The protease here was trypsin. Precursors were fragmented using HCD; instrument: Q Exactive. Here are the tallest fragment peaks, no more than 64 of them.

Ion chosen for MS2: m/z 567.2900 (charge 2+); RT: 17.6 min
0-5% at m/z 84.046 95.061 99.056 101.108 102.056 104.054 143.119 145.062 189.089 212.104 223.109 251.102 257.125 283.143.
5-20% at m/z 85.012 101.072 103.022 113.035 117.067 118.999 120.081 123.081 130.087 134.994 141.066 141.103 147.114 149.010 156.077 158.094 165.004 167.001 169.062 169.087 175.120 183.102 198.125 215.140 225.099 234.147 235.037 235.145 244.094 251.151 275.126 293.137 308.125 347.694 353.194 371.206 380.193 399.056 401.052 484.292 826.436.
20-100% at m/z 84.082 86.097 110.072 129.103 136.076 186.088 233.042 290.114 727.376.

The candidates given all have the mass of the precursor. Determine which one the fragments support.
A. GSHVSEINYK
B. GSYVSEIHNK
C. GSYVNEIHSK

GSYVNEIHSK, candidate C. b and y ions matched to peaks: 2 for A, 5 for B and 7 for C.

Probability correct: 90%
Annotated peaks:
84.046 → Imm-E-H2O
84.082 → Imm-K-NH3
86.097 → Imm-L/I
101.108 → Imm-K
102.056 → Imm-E
110.072 → Imm-H
117.067 → a2
129.103 → y1-H2O
130.087 → y1-NH3
136.076 → Imm-Y
145.062 → b2
147.114 → y1
223.109 → int SY-CO
225.099 → int HS
234.147 → y2
244.094 → int NE
251.102 → int SY
251.151 → int IH
290.114 → b3-H2O
308.125 → b3
353.194 → y3-H2O
371.206 → y3
380.193 → int EIH
484.292 → y4
727.376 → y6